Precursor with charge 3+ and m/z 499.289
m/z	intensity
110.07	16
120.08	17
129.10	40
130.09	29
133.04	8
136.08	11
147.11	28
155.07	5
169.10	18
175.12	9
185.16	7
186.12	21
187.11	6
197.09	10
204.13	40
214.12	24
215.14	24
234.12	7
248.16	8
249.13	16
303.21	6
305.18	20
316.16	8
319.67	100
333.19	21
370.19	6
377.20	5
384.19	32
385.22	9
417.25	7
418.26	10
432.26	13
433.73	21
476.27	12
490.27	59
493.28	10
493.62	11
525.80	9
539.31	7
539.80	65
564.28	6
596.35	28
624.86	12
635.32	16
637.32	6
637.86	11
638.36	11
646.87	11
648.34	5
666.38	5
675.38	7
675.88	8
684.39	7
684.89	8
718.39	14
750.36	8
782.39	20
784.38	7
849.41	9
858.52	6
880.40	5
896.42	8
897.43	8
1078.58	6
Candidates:
1. IRRD[Dehydrated]DEVIVLTGK (45%)
2. IRRDD[Dehydrated]EVIVLTGK (45%)
The doubt is over which residue is modified.
Neutral mass: 1494.845 Da
Annotated peaks for the leading candidate:
y1 147.11
y2 204.13
y3 305.18
y4 418.26
b5²⁺ 319.67
b6²⁺ 384.19
b7²⁺ 433.73
b8²⁺ 490.27
b9²⁺ 539.80
b10²⁺ 596.35
b11²⁺ 646.87
b12²⁺ 675.38
y1-H2O 129.10
y1-NH3 130.09
y2-H2O 186.12
y2-NH3 187.11
b6-NH3 750.36
b11-H2O²⁺ 637.86
b11-NH3²⁺ 638.36
b12-H2O²⁺ 666.38
precursor-H2O³⁺ 493.28
precursor-NH3³⁺ 493.62
internal-LT 215.14
b12²⁺ iso1 675.88

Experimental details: The sample was digested using trypsin. Instrument: Q Exactive, HCD.